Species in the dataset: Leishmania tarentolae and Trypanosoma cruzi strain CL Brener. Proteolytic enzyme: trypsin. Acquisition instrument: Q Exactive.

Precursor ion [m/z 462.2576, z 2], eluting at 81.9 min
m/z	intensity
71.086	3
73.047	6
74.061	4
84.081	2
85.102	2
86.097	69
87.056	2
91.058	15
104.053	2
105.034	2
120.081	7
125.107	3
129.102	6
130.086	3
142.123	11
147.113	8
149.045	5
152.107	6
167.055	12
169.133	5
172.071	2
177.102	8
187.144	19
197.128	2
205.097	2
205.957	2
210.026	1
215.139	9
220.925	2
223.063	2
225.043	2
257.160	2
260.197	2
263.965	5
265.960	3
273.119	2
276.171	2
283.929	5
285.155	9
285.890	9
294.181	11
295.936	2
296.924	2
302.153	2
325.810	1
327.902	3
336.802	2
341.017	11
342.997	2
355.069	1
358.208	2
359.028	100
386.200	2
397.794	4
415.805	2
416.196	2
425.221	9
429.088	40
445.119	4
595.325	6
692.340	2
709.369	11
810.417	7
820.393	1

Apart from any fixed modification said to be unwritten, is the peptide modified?
None.

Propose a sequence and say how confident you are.
* LTNGLMFK (90%)

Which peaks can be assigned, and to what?
74.061 (immonium T) | 84.081 (immonium K-NH3) | 86.097 (immonium L/I) | 87.056 (immonium N) | 104.053 (immonium M) | 120.081 (immonium F) | 129.102 (y1-H2O) | 130.086 (y1-NH3) | 147.113 (y1) | 187.144 (a2) | 197.128 (b2-H2O) | 215.139 (b2) | 273.119 (TNG internal) | 276.171 (y2-H2O) | 285.155 (NGL internal) | 294.181 (y2) | 302.153 (GLM internal) | 358.208 (a4) | 386.200 (b4) | 416.196 (NGLM internal) | 425.221 (y3) | 595.325 (y5) | 692.340 (y6-NH3) | 709.369 (y6) | 810.417 (y7)

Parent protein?
40S ribosomal protein S5, putative (Tc00.1047053506297.150, Q4E0Q3, Trypanosoma cruzi), residues 58 to 65; the same sequence is also encoded elsewhere (other genes: 1).

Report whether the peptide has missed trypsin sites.
No site was missed.